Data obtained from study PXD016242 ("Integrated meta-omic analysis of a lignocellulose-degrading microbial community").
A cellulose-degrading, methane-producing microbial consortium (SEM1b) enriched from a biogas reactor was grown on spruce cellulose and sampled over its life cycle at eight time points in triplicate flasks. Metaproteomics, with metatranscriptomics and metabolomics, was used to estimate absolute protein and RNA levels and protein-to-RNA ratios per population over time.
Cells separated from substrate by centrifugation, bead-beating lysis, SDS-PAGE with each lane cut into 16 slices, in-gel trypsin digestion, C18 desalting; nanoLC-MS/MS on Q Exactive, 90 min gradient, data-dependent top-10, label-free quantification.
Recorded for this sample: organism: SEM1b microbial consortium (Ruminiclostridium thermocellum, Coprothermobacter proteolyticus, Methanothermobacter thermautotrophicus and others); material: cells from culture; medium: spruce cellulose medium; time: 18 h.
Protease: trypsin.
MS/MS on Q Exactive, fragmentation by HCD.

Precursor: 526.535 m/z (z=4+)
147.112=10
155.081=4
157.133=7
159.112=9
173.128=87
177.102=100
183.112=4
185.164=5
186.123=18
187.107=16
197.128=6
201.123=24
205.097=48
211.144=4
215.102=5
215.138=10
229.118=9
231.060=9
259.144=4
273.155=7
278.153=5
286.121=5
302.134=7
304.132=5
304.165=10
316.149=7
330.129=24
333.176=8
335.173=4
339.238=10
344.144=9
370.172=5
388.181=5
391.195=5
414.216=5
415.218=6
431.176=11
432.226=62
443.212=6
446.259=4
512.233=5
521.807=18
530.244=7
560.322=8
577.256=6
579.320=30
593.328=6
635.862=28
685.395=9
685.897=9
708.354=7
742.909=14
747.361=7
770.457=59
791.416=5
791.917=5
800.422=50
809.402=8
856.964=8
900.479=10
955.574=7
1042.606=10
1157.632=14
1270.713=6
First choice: GFVSIDDVIDSGKPLKPGMK (prob. 0.99)
Formula: C94H155N23O29S
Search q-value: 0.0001
Protein: M18 family aminopeptidase (Cthe_0726, A3DDD2)
Taxon: Acetivibrio thermocellus
Measured neutral mass: 2102.111 Da
Residues the ladder does not order: G1-F2, G12-K13, P14-L15
Peak annotations: 147.112 y(1); 155.081 int PG; 159.112 int VS-CO; 173.128 int SI-CO; 177.102 a(2); 183.112 int SI-H2O; 186.123 int GK; 187.107 int VS; 201.123 int SI; 205.097 b(2); 211.144 int PL; 215.102 int DV; 229.118 int ID; 231.060 int DD; 273.155 int SGK; 278.153 y(2); 286.121 int PGM; 304.165 b(3); 316.149 int SID; 330.129 int DDV; 335.173 y(3); 339.238 int KPL; 344.144 int IDD; 388.181 int DSGK; 391.195 b(4); 414.216 y(4)-H2O; 415.218 int VSID; 431.176 int SIDD; 432.226 y(4); 443.212 int IDDV; 521.807 y(10)++; 560.322 y(5); 579.320 y(11)++; 635.862 y(12)++; 685.395 y(13)++; 685.897 y(13)++ iso1; 742.909 y(14)++; 770.457 y(7); 791.416 y(15)-H2O++; 791.917 y(15)-H2O++ iso1; 800.422 y(15)++; 856.964 y(16)++; 900.479 y(17)++; 955.574 y(9); 1042.606 y(10); 1157.632 y(11); 1270.713 y(12)